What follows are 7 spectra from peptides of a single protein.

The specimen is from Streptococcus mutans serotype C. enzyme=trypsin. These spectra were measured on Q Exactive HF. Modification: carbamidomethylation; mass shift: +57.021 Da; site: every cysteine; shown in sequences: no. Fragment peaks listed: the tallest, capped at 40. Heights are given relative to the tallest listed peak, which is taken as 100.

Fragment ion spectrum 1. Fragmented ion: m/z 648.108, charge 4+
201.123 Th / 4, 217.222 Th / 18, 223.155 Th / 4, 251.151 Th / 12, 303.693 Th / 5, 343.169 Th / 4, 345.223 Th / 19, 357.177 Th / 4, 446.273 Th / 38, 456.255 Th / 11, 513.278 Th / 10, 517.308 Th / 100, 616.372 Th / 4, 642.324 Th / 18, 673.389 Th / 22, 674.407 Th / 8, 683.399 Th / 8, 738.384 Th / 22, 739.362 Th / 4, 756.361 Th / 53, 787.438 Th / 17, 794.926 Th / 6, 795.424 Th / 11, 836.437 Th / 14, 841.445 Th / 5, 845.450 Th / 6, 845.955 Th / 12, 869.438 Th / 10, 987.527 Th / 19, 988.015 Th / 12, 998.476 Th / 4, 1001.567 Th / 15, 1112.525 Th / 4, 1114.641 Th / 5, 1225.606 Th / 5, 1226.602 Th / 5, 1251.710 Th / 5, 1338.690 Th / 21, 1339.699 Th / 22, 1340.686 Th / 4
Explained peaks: 345.22 [y3], 446.27 [y4], 517.31 [y5], 616.37 [y6], 673.39 [y7], 787.44 [y8], 1001.57 [y10], 1114.64 [y11], 1251.71 [y12], 343.17 [b3], 456.26 [b4], 513.28 [b5], 642.32 [b6], 756.36 [b7], 869.44 [b8], 998.48 [b9], 1112.53 [b10], 1225.61 [b11], 1338.69 [b12], 738.38 [b13²⁺], 794.93 [b14²⁺], 845.45 [b15²⁺], 987.53 [b18²⁺], 836.44 [b15-H2O²⁺], 841.45 [a8], 223.16 [internal IH-CO], 251.15 [internal IH], 357.18 [internal ENL], 795.42 [b14²⁺+i], 1226.60 [b11+i], 1339.70 [b12+i]
Interpretation: RGELGENLENLIHITINGVATGLR (prob. 0.99)

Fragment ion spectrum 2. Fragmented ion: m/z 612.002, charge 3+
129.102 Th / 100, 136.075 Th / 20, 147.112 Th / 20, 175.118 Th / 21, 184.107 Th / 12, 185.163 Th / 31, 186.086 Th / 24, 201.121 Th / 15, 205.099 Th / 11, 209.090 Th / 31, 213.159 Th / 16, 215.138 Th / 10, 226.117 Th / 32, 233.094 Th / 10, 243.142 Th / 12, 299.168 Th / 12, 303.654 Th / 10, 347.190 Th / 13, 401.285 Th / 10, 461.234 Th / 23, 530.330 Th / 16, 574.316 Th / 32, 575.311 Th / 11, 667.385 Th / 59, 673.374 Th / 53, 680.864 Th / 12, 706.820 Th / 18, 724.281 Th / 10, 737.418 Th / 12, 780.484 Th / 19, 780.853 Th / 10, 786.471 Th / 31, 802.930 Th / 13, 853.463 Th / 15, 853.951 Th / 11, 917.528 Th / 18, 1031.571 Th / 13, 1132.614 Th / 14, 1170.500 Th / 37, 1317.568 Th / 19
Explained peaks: 175.12 [y1], 401.29 [y3], 530.33 [y4], 667.39 [y5], 780.48 [y6], 917.53 [y7], 1031.57 [y8], 1132.61 [y9], 680.86 [y11²⁺], 737.42 [y12²⁺], 802.93 [y13²⁺], 853.46 [y14²⁺], 575.31 [b10-H2O²⁺]
Interpretation: KTMLDLTNHIHELLR (prob. 0.99)
Probably co-isolated: NKPTFTPHTDTGDFVIVINAEK, 4+, precursor 611.82. Ions: 147.11 [y1], 243.14 [b2], 347.19 [y3], 461.23 [y4], 574.32 [y5], 786.47 [y7]

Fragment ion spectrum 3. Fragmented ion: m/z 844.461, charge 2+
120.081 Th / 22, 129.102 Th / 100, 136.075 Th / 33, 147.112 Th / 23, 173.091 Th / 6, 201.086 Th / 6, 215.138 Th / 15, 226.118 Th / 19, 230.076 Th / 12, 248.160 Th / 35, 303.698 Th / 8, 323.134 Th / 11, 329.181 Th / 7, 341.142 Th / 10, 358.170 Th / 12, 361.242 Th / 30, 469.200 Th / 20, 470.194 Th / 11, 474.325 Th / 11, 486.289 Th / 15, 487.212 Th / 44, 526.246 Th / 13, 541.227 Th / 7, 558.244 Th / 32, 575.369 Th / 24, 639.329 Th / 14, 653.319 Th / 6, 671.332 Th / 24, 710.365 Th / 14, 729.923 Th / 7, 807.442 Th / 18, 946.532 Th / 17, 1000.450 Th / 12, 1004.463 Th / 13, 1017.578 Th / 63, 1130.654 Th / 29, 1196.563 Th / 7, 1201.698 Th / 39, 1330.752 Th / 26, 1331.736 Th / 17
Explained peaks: 147.11 [y1], 248.16 [y2], 361.24 [y3], 474.33 [y4], 575.37 [y5], 946.53 [y8], 1017.58 [y9], 1130.65 [y10], 1201.70 [y11], 1330.75 [y12], 729.92 [y13²⁺], 230.08 [b2], 358.17 [b3], 487.21 [b4], 558.24 [b5], 671.33 [b6], 1000.45 [b9], 129.10 [y1-H2O], 341.14 [b3-NH3], 469.20 [b4-H2O], 470.19 [b4-NH3], 541.23 [b5-NH3], 653.32 [b6-H2O], 1196.56 [b11-H2O], 173.09 [internal EA-CO], 201.09 [internal EA], 215.14 [internal IT], 329.18 [internal KEA]
Interpretation: NDKEAIAEEITILTK (prob. 0.99)

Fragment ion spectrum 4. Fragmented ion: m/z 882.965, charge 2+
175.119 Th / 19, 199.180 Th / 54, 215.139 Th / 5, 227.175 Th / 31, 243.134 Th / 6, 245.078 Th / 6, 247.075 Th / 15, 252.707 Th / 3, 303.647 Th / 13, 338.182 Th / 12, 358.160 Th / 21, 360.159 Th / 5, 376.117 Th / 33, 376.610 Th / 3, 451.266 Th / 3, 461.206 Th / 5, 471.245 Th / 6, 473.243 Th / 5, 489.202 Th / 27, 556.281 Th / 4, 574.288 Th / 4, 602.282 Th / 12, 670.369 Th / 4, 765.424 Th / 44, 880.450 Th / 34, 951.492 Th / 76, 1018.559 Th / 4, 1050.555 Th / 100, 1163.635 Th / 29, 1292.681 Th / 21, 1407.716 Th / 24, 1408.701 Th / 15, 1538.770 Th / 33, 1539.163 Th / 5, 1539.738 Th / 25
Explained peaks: 175.12 [y1], 338.18 [y2], 451.27 [y3], 765.42 [y6], 880.45 [y7], 951.49 [y8], 1050.56 [y9], 1163.64 [y10], 1292.68 [y11], 1407.72 [y12], 227.18 [b2], 473.24 [b4], 602.28 [b5], 199.18 [a2], 574.29 [a5], 215.14 [internal EI-CO], 243.13 [internal EI], 245.08 [internal DE], 247.08 [internal MD], 358.16 [internal DEI], 360.16 [internal IMD], 376.12 [internal MDE], 489.20 [internal IMDE]
Interpretation: LIMDEIVADSNLIYR (prob. 0.99)

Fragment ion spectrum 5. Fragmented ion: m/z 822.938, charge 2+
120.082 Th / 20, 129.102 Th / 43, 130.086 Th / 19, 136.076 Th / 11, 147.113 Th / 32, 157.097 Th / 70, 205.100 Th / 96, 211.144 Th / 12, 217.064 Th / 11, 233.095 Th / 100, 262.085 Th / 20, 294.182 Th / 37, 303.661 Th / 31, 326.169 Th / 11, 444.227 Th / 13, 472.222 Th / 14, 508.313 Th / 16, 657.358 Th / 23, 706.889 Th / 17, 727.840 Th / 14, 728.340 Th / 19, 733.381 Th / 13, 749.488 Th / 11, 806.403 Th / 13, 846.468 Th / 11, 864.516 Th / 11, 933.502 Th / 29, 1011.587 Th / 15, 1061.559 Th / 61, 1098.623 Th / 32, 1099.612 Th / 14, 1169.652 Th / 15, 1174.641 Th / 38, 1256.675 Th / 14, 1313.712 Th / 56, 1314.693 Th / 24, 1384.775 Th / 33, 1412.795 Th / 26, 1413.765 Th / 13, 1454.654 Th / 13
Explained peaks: 147.11 [y1], 294.18 [y2], 508.31 [y4], 749.49 [y6], 864.52 [y7], 1011.59 [y8], 1098.62 [y9], 1169.65 [y10], 1256.68 [y11], 1313.71 [y12], 657.36 [y12²⁺], 1412.80 [y13], 706.89 [y13²⁺], 233.10 [b2], 129.10 [y1-H2O], 130.09 [y1-NH3], 205.10 [a2], 157.10 [internal VG], 120.08 [immonium F]
Interpretation: TMVGSASFDKITLFK (prob. 0.99)
Probably co-isolated: M[Oxidation]NPLIQSLTESQLR, 2+, precursor 823.44. Ions: 262.09 [b2], 472.22 [b4], 733.38 [y6], 846.47 [y7], 933.50 [y8], 1061.56 [y9], 1174.64 [y10], 1384.78 [y12]

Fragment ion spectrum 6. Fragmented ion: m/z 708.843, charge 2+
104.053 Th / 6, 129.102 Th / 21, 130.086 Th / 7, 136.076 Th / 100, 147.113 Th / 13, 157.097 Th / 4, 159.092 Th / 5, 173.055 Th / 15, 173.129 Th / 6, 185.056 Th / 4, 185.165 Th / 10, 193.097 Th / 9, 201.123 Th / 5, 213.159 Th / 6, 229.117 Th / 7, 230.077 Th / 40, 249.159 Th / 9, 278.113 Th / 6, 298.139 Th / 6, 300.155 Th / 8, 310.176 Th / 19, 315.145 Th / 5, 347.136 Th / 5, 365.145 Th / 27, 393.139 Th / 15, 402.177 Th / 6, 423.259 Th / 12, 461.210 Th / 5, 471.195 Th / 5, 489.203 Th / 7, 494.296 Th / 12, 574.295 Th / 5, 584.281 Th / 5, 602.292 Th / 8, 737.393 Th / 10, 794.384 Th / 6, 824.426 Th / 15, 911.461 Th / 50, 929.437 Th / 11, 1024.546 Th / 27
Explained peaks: 147.11 [y1], 310.18 [y2], 423.26 [y3], 494.30 [y4], 737.39 [y6], 824.43 [y7], 911.46 [y8], 1024.55 [y9], 173.06 [b2], 230.08 [b3], 393.14 [b4], 129.10 [y1-H2O], 130.09 [y1-NH3], 365.15 [a4], 173.13 [internal LS-CO], 201.12 [internal LS], 278.11 [internal GGY], 315.15 [internal GWA], 402.18 [internal SGWA], 136.08 [immonium Y], 159.09 [immonium W]
Interpretation: DGGYLSSGWALYK (prob. 0.99)

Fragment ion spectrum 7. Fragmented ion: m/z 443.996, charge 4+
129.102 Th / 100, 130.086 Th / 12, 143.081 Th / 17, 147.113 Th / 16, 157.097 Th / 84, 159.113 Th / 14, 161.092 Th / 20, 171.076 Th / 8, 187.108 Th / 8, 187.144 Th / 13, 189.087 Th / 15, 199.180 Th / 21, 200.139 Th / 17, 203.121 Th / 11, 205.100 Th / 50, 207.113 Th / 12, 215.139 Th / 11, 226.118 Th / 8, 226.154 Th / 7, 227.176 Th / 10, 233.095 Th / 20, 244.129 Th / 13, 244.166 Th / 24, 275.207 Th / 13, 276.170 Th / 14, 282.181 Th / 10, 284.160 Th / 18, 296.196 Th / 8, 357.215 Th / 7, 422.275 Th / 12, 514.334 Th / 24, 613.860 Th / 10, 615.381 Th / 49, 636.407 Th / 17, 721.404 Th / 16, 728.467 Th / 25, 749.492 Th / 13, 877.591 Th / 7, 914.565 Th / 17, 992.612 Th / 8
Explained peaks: 147.11 [y1], 275.21 [y2], 422.28 [y3], 636.41 [y5], 749.49 [y6], 877.59 [y7], 992.61 [y8], 613.86 [y10²⁺], 721.40 [y13²⁺], 233.10 [b2], 129.10 [y1-H2O], 130.09 [y1-NH3], 205.10 [a2], 226.12 [internal VGS-H2O], 244.13 [internal VGS], 357.22 [internal DKI]
Interpretation: TMVGSASFDKITLFKK (prob. 0.99)
Probably co-isolated: STLLSVITAAKPK, 3+, precursor 443.61. Ions: 189.09 [b2], 244.17 [y2], 514.33 [y5], 615.38 [y6], 728.47 [y7], 914.57 [y9]

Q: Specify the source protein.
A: Phosphoenolpyruvate carboxylase (ppc, Q8DV10).

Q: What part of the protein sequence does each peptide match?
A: NDKEAIAEEITILTK (10-24), TMVGSASFDKITLFK (32-46), TMVGSASFDKITLFKK (32-47), KTMLDLTNHIHELLR (145-159), DGGYLSSGWALYK (571-583), LIMDEIVADSNLIYR (682-696), RGELGENLENLIHITINGVATGLR (881-904).

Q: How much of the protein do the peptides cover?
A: The peptides include 98 of the 907 residues of the protein (11%).